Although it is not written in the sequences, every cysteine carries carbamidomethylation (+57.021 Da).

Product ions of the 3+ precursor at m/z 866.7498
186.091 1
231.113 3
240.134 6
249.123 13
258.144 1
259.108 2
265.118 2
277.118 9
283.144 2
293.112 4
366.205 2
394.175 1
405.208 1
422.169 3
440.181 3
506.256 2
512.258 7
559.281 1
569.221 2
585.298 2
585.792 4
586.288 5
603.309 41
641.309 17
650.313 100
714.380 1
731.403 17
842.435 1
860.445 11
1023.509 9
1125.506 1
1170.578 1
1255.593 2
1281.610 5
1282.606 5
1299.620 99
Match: FIDEHMAVLNEHFTLEHGRM[Oxidation]R, 55%
Precursor neutral mass: 2597.228 Da
Annotation: b11++ 650.313 | b11 1299.620 | b11-H2O++ 641.309 | int FT 249.123 | y10-NH3 1282.606 | b11-H2O 1281.610 | b10++ 585.792 | int FT-H2O 231.113 | b10 1170.578

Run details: The peptides result from digestion with trypsin. The fragments were produced by HCD.